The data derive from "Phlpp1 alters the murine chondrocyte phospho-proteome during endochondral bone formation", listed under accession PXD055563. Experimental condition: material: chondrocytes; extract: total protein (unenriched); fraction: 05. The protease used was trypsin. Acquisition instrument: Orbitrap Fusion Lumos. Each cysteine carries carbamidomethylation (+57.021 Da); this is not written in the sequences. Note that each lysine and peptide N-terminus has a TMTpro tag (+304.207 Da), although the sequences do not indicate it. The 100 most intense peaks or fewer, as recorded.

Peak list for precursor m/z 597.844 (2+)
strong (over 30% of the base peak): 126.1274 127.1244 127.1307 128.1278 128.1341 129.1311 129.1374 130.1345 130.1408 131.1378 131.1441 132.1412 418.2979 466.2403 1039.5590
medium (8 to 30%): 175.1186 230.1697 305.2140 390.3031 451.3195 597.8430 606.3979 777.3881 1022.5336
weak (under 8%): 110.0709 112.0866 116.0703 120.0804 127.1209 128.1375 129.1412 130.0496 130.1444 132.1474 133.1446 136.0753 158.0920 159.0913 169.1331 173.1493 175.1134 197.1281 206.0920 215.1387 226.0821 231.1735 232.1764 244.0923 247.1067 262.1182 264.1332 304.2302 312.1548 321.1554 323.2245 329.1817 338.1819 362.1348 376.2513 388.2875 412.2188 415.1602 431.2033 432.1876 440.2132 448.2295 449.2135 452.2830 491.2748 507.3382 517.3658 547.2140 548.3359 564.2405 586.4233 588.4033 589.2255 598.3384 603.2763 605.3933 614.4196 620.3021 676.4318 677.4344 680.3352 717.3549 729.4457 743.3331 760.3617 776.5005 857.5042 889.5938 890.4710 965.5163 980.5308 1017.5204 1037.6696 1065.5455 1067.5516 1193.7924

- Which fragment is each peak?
  175.1186: y1
338.1819: y2
466.2403: y3
680.3352: y5
777.3881: y6
418.2979: b1
614.4196: b3
729.4457: b4
857.5042: b5
158.0920: y1-NH3
321.1554: y2-NH3
448.2295: y3-H2O
449.2135: y3-NH3
564.2405: y4-NH3
760.3617: y6-NH3
390.3031: a1
586.4233: a3
597.8430: parent++
312.1548: internal PVD
440.2132: internal PVDQ
603.2763: internal PVDQY
112.0866: R-NH3 immonium
136.0753: Y immonium
305.2140: tag ion
126.1274: tag reporter
127.1209: tag reporter
127.1244: tag reporter
127.1307: tag reporter
128.1278: tag reporter
128.1341: tag reporter
128.1375: tag reporter
129.1311: tag reporter
129.1374: tag reporter
129.1412: tag reporter
130.1345: tag reporter
130.1408: tag reporter
130.1444: tag reporter
131.1378: tag reporter
131.1441: tag reporter
132.1412: tag reporter
132.1474: tag reporter
133.1446: tag reporter

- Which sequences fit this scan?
  #1 LPVDQYR (very high)

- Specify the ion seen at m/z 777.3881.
  Peak at m/z 777.3881, assigned y6: the last 6 residues (PVDQYR), charge 1+.

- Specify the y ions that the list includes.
  y1, y2, y3, y5 and y6.

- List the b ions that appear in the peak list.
  b1, b3, b4 and b5.